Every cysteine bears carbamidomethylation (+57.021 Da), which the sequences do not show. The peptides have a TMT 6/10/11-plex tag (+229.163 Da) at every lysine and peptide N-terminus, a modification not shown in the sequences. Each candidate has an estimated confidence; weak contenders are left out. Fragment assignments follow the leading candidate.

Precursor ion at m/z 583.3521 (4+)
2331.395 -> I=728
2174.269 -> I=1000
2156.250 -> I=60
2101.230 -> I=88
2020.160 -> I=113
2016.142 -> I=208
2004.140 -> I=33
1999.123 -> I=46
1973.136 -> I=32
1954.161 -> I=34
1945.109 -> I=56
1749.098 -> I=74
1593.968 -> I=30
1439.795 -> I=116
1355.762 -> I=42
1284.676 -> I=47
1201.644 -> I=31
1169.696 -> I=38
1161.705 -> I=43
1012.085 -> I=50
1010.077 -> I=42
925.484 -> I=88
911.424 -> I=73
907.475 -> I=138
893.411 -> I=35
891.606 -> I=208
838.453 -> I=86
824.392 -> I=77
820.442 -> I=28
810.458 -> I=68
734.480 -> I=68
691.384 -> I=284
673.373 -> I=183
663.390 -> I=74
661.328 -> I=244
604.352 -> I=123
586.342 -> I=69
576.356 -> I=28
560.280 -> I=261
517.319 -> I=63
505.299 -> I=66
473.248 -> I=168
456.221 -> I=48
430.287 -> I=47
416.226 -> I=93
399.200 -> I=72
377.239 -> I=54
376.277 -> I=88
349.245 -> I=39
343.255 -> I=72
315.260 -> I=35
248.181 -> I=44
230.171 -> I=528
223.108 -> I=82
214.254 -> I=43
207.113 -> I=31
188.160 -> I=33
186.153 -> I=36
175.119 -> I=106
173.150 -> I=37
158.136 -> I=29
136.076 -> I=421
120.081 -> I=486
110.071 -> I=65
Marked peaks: 120.08 -> F immonium | 136.08 -> Y immonium | 230.17 -> cleaved tag | 349.25 -> a1 | 376.28 -> y1 | 377.24 -> b1 | 505.30 -> b2 | 891.61 -> y4 | 1161.71 -> b6 | 1169.70 -> y6 | 1355.76 -> y8 | 1439.80 -> b8 | 1954.16 -> y11
Proposed sequence: FQLKGEYDASKK (0.99)
PTMs: only the fixed ones
Calculated mass: 2329.3817 Da
Mass error: -1.0 ppm
Bonds covered: 6 of 11
From protein: 17S U2 SnRNP complex component HTATSF1 (HTATSF1, O43719)
Location: 218-229
Neutral mass: 2329.379 Da
Stretches of unproven order: L3-K4, G5-E6, Y7-D8, A9-K11

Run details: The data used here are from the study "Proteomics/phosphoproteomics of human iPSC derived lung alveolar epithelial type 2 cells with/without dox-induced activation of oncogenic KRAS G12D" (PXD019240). In terms of species, the sample is from Homo sapiens. Sample conditions: strain: iPSC line with NKX2-1 GFP and SFTPC tdTomato reporters; material: iPSC-derived alveolar epithelial type 2 cells; genotype: doxycycline-inducible KRAS G12D in AAVS1; extract: whole proteome; tmt mix: doxycycline vs vehicle. The proteins had been digested by trypsin. The instrument in this experiment was Q Exactive HF-X. Peaks come from MaxQuant's processed lists, in which most multiply charged fragments are given as 1+.